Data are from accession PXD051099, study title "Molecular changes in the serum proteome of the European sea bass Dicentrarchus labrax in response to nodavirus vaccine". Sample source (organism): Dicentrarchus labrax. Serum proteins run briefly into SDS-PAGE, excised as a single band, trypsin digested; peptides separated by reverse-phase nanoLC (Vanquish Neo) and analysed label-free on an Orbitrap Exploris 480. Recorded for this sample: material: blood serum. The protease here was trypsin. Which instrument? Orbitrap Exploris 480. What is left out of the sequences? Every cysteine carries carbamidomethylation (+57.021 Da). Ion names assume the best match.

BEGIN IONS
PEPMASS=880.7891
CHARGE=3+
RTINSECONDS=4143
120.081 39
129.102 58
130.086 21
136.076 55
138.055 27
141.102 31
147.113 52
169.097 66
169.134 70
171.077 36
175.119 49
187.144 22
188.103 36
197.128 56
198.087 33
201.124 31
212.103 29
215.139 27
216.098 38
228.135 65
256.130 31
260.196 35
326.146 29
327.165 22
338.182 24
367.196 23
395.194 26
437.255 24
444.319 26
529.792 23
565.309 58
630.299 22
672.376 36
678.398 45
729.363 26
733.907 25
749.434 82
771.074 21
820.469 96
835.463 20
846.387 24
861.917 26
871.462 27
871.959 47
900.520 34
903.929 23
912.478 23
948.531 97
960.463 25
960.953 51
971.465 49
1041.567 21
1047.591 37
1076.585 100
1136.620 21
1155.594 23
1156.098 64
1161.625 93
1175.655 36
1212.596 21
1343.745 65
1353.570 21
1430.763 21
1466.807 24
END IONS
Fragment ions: 1076.59 y9+; 948.53 y8+; 820.47 y7+; 749.43 y6+; 228.14 b3+; 1343.75 y12+; 565.31 y4+; 136.08 imm. Y; 971.47 b9+; 175.12 y1+; 678.40 y5+; 1175.66 y10+; 672.38 y12++; 256.13 int(ASP); 729.36 b7+; 437.26 y3+; 338.18 y2+; 630.30 b6+; 327.17 int(PAAS); 1430.76 y13+; 835.46 y16++
Proposed sequence: GAVIQ(+0.98)CVNQPAASPAVQQAAIQVYR
Conf.: strong
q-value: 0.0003
Measured neutral mass: 2639.345 Da
Order not shown by the fragments: G1-V3, I4-C6, N8-Q9, P10-A12, P14-A15